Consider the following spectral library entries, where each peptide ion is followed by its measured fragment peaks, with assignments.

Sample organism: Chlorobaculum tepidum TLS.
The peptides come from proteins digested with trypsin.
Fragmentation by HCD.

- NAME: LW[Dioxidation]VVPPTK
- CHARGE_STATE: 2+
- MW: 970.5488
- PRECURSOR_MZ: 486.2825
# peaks
183.1492=24; 187.1441=4; 191.1179=7; 197.1284=4; 207.1129=11; 211.1441=29; 213.0870=7; 215.1391=8; 226.1187=5; 228.0978=3
233.1649=5; 235.1078=9; 239.1139=9; 240.1343=10; 243.1337=3; 244.1655=12; 246.1086=3; 248.1603=4 y2; 258.1449=40; 262.1397=5
276.1555=45; 296.1609=5 int PPT; 297.1923=3; 302.1501=4; 304.1653=4 a2; 312.1921=3 y6-NH3^2+; 314.1712=12; 315.2027=3; 318.1451=4; 319.1614=20
325.1873=4; 332.1607=26 b2; 334.6474=3; 340.1868=35; 341.1454=5; 345.2136=12 y3; 358.1976=7; 376.7372=14; 382.1766=8; 389.2398=21
424.2560=7 y4-H2O; 431.2290=10 b3; 432.2454=14; 433.2087=3; 438.2714=3; 442.2661=100 y4; 468.2815=5; 509.3081=4; 541.3347=10 y5; 549.2452=5
579.3138=19; 584.3770=7; 614.2557=3; 632.2675=3; 640.4028=10 y6; 642.3949=4; 643.3961=8; 655.4136=9; 687.3427=4; 696.3129=3
726.3824=7; 752.4656=5; 813.4138=23; 858.4701=7 y7
Reliability: 90%

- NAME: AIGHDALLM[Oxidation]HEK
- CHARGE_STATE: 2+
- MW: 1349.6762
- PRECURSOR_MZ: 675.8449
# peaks
183.1121=11; 186.1237=12; 191.1176=9; 195.0875=21; 217.0967=35; 229.0931=10; 229.1175=12; 229.1289=11; 235.1074=39; 245.0767=9
246.1559=40; 249.1593=13; 258.1442=21 y2-H2O; 261.1259=11; 263.1027=52; 265.1181=10; 276.1551=24 y2; 288.2041=9; 310.1151=14; 326.1681=10
351.2148=19 a4; 360.7750=10; 360.8063=13; 361.2440=11; 379.2091=13 b4; 383.1562=11; 399.2018=12; 413.2141=28 y3; 419.1983=10; 424.2200=10
427.7027=10; 432.2361=26; 489.2567=100; 494.2354=30 b5; 496.2511=18 y4-CH4SO; 503.8383=11; 512.8027=10; 529.7600=11; 551.7864=20 y10-CH4SO^2+; 555.2738=15 y9^2+
561.7618=22; 566.2652=15; 583.7854=20 y10^2+; 602.3416=32; 608.3254=13; 643.8496=16 precursor-CH4SO^2+; 666.8500=13; 673.3353=16 y5; 678.3547=15 b7; 709.3372=13
716.3826=31; 722.4223=12 y6-CH4SO; 793.4540=15 y7-CH4SO; 830.4247=43; 857.4554=16 y7; 874.4733=12 b9-CH4SO; 908.4805=27 y8-CH4SO; 942.4492=12; 959.4686=42; 972.4828=23 y8
1088.5060=36; 1103.5642=16; 1203.5359=34; 1295.8916=11
Reliability: 99%